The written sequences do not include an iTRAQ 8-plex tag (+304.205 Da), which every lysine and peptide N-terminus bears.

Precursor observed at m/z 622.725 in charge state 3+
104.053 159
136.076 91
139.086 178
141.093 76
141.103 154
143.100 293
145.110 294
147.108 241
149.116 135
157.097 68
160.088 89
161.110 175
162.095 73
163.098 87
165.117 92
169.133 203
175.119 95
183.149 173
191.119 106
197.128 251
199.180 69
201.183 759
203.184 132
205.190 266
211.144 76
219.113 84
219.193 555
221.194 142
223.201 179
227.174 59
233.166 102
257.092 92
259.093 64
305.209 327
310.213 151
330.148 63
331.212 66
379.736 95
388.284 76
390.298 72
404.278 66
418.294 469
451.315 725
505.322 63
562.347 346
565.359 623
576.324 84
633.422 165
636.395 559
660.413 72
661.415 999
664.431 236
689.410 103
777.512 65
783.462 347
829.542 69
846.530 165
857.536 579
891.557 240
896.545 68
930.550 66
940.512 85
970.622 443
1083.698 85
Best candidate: LSGVPVLIFANK - 99%
Modified residues: only the fixed ones; Chemical formula: C74[13C]14H148N20[15N]2O21; Theoretical neutral mass: 1865.1600 Da; Intensity explained: 52%; Cleavages seen: 10 of 11; Neutral mass: 1865.153 Da
Peak identities: internal GV at 157.097, internal VP-CO at 169.133, internal VP at 197.128, internal LI-CO at 199.180, internal FA at 219.113, internal LI at 227.174, intact tag at 305.209, internal PVL at 310.213, a(1) at 390.298, b(1) at 418.294, y(1) at 451.315, b(2) at 505.322, b(3) at 562.347, y(2) at 565.359, a(4) at 633.422, y(3) at 636.395, b(4) at 661.415, y(4) at 783.462, a(6) at 829.542, b(6) at 857.536, y(5) at 896.545, b(7) at 970.622, b(8) at 1083.698

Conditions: organism=Acanthochromis polyacanthus. Sample details: material: whole brain; time: juvenile, 5 weeks old; extract: protein, tryptic peptides, SCX fractionated; mixed channels: control and elevated CO2 (short-term, long-term, inter-generational) for sensitive and tolerant parental phenotypes. Protein cleavage by trypsin. Spectrometer: Q Exactive HF.